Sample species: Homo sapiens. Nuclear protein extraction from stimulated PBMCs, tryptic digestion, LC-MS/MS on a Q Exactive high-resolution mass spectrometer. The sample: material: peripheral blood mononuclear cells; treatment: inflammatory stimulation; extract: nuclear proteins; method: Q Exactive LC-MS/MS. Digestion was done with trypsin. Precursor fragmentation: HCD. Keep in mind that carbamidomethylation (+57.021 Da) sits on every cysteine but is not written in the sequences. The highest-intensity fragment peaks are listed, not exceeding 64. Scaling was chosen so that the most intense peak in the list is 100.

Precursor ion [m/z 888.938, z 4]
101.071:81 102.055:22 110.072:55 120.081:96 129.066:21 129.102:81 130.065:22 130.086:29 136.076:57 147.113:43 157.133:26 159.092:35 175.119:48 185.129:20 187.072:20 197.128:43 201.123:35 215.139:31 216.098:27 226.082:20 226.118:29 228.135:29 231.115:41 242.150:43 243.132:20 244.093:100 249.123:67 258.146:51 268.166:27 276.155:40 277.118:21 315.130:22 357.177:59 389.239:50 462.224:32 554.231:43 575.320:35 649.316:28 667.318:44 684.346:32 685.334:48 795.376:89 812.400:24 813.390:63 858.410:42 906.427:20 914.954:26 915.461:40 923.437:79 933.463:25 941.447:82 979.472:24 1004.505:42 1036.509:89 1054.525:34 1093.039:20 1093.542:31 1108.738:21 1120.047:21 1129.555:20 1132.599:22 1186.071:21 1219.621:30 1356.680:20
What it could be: {"EFASHLQQLQDALNELTEEHSKATQEWLEK": "near certain"}
Elemental formula: C155H238N42O54
Calculated monoisotopic mass: 3551.7169 Da
Protein's organism: Homo sapiens
Neutral mass: 3551.723 Da
Peak labels:
244.093  internal-QD
120.081  Imm-F
795.376  b7-H2O
1036.509  y17++
941.447  b8
101.071  Imm-Q
129.102  y1-H2O
923.437  b8-H2O
249.123  a2
813.390  b7
357.177  internal-LQD
110.072  Imm-H
258.146  y2-H2O
389.239  y3
685.334  b6
667.318  b6-H2O
197.128  internal-LT-H2O
554.231  b5-H2O
147.113  y1
242.150  internal-LQ
858.410  y14++
1004.505  y8
276.155  y2
915.461  y7-H2O
575.320  y4
159.092  Imm-W
1054.525  b9
462.224  b8-H2O++
1093.542  y18++ iso1
215.139  internal-LT
1219.621  y10
130.086  y1-NH3
228.135  internal-LN
649.316  b11++
216.098  internal-QD-CO
157.133  internal-AL-CO
914.954  y15++
933.463  y7
979.472  y16++
315.130  internal-QDA
102.055  a1
1132.599  y9
1186.071  y20++
277.118  b2
1120.047  y19-NH3++
906.427  y15-NH3++
1093.039  y18++
243.132  internal-EL
1356.680  y11
187.072  internal-DA
185.129  internal-AL